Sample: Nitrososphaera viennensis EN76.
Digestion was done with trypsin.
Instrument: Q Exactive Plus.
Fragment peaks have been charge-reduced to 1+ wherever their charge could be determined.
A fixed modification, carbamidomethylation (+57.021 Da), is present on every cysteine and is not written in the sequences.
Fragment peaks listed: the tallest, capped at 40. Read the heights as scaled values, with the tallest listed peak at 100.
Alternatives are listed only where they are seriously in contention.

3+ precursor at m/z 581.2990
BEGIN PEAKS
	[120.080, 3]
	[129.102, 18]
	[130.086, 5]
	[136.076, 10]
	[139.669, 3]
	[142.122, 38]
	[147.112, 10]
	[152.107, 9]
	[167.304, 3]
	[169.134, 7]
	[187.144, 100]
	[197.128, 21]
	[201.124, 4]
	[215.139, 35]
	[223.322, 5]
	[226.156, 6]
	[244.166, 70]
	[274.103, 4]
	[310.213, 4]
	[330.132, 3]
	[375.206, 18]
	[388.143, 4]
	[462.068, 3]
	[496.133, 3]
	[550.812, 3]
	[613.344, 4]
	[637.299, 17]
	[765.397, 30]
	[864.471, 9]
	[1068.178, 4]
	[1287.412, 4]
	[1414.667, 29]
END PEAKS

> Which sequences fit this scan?
1) LTISGENYVKFDMPK (confidence 99%)

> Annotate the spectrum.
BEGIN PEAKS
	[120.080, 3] imm F
	[129.102, 18] y1-H2O
	[130.086, 5] y1-NH3
	[136.076, 10] imm Y
	[139.669, 3] unassigned
	[142.122, 38] unassigned
	[147.112, 10] y1
	[152.107, 9] unassigned
	[167.304, 3] unassigned
	[169.134, 7] unassigned
	[187.144, 100] a2
	[197.128, 21] b2-H2O
	[201.124, 4] internal-IS
	[215.139, 35] b2
	[223.322, 5] unassigned
	[226.156, 6] y2-H2O
	[244.166, 70] y2
	[274.103, 4] internal-SGE
	[310.213, 4] b3-H2O
	[330.132, 3] unassigned
	[375.206, 18] y3
	[388.143, 4] unassigned
	[462.068, 3] unassigned
	[496.133, 3] unassigned
	[550.812, 3] unassigned
	[613.344, 4] unassigned
	[637.299, 17] y5
	[765.397, 30] y6
	[864.471, 9] y7
	[1068.178, 4] unassigned
	[1287.412, 4] unassigned
	[1414.667, 29] y12
END PEAKS

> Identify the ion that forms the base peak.
The annotation at m/z 187.144 is a2, which stands for the first 2 residues (LT), charge 1+, minus CO.